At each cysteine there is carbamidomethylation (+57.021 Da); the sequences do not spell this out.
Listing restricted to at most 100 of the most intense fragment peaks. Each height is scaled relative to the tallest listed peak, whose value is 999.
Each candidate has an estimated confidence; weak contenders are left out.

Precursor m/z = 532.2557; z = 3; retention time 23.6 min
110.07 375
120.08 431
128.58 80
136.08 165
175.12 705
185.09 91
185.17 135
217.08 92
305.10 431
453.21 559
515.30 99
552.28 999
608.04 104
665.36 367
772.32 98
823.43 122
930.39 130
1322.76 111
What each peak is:
imm H: 110.07
imm F: 120.08
imm Y: 136.08
y1: 175.12
y3: 453.21
y4: 552.28
y5: 665.36
b6: 772.32
y7: 823.43
b8: 930.39
Call: HKDEFDSAIVYDR (90%)
Calculated monoisotopic mass: 1593.7423 Da | Mass error: +1.8 ppm | Share of listed intensity explained: 78% | Protein match: Ribonucleoside-diphosphate reductase (SMACR_07771, A0A8S8ZNK6) | Taxon: Sordaria macrospora | Precursor neutral mass: 1593.745 Da

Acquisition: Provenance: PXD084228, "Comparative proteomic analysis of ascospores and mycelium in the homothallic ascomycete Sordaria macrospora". The material is from Sordaria macrospora. The sample: genotype: wild type; medium: SWG medium. Digestion protease: trypsin. Spectra were recorded on Q Exactive HF using HCD fragmentation.